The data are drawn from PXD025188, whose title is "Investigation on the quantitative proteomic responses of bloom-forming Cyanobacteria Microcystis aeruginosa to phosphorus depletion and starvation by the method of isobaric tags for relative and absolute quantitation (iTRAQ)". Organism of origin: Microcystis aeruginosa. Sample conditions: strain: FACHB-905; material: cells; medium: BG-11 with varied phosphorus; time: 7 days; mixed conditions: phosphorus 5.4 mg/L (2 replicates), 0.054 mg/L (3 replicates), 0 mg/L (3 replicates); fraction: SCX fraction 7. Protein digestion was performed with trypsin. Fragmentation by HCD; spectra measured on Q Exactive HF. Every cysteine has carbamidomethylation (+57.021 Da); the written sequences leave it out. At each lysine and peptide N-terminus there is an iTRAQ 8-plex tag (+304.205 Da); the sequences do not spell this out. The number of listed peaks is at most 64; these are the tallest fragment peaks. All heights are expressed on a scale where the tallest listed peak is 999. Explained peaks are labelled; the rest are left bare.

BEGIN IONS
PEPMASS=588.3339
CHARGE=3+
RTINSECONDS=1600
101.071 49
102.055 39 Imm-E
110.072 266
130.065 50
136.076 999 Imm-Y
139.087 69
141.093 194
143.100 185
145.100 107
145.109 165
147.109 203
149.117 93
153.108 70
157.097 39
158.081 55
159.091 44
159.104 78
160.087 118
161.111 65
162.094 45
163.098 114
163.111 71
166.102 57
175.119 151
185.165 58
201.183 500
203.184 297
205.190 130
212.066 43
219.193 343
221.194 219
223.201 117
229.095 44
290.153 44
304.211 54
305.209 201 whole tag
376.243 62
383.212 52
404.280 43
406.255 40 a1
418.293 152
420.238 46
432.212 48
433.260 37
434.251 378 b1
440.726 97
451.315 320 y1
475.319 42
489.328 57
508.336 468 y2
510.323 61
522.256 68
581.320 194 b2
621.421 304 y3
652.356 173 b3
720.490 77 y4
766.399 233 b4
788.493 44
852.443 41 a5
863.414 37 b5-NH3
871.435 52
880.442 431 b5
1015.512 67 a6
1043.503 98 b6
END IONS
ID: EFANNYVIGK 0.99
PTMs: only the fixed ones; Elemental formula: C67[13C]14H127N19[15N]2O22; Mass error: -4.3 ppm; Explained intensity: 45%; Cleavages seen: 9 of 9; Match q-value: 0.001; Protein's organism: Microcystis aeruginosa; Observed mass: 1761.980 Da